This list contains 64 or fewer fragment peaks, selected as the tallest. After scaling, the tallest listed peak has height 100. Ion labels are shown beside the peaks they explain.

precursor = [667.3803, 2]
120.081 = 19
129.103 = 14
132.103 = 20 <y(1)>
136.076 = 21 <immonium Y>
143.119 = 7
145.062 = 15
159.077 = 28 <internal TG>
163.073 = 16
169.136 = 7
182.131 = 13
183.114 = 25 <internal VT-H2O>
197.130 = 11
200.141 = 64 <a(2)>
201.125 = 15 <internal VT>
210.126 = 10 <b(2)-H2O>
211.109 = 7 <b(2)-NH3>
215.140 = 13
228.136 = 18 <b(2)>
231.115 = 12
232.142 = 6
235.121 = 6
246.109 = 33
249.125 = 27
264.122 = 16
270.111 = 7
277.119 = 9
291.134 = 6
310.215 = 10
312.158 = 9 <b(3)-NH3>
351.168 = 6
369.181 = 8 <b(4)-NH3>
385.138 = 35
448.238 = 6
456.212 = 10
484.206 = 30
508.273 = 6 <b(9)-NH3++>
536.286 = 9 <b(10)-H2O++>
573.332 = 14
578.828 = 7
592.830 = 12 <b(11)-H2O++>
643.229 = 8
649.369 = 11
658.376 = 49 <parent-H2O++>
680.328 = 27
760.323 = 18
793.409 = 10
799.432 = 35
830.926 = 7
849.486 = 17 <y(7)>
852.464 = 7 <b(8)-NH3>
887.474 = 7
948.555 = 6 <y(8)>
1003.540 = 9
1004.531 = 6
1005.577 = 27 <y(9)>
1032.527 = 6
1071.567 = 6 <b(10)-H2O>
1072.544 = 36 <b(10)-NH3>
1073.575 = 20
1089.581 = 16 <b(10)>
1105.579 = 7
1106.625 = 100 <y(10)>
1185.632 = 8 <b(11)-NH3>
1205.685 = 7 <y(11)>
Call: QVTGVDRIYGII, probability 99%
Modifications: none
Mass error: +4.4 ppm
Matched intensity: 50%
Bond coverage: 7 of 11
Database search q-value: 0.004
Protein match: 7,8-dihydropterin-6-yl-methyl-4-(Beta-D-ribofuranosyl)aminobenzene 5'-phosphate synthase (SAMN02745219_02672, A0A1M6JQZ3)

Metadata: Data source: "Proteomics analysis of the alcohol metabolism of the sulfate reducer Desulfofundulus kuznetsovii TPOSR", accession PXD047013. Organism(s): Desulfofundulus sp. TPOSR. Experimental condition: strain: TPOSR (DSM 110707); genome: GCF_011393055.1; material: cells; treatment: methanol (20 mM) as electron donor; time: mid-exponential phase. Enzymatic digestion was performed using trypsin. Setup: Orbitrap Exploris 480, HCD.